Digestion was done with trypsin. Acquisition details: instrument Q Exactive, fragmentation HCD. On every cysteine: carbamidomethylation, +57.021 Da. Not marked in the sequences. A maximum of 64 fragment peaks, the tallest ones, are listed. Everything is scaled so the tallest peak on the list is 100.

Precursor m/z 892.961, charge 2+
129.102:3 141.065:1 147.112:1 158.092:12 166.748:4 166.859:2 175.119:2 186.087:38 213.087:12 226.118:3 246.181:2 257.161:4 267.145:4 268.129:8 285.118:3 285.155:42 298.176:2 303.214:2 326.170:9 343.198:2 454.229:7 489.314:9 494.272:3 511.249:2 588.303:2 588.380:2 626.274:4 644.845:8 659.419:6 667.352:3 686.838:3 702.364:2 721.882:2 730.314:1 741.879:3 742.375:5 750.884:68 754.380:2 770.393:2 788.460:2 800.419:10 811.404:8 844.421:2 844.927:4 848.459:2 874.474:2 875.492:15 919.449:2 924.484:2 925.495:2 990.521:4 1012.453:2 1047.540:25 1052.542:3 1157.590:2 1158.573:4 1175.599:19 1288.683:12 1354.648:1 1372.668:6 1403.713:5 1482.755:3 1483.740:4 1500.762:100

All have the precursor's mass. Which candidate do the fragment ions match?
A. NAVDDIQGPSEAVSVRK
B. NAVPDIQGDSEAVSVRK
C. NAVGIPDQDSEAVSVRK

Answer: B

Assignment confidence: 0.99
Interpreted peaks: {"129.10": "y1-H2O", "147.11": "y1", "158.09": "a2", "186.09": "b2", "213.09": "internal-PD", "257.16": "a3", "267.15": "b3-H2O", "268.13": "b3-NH3", "285.16": "b3", "303.21": "y2", "326.17": "internal-PDI", "454.23": "internal-PDIQ", "489.31": "y4", "511.25": "internal-PDIQG", "588.30": "y11^2+", "588.38": "y5", "626.27": "internal-PDIQGD", "644.85": "y12^2+", "659.42": "y6", "702.36": "y13^2+", "741.88": "y14-H2O^2+", "742.38": "y14-NH3^2+", "750.88": "y14^2+", "788.46": "y7", "800.42": "y15^2+", "875.49": "y8", "990.52": "y9", "1047.54": "y10", "1157.59": "y11-H2O", "1158.57": "y11-NH3", "1175.60": "y11", "1288.68": "y12", "1403.71": "y13", "1482.76": "y14-H2O", "1483.74": "y14-NH3", "1500.76": "y14"}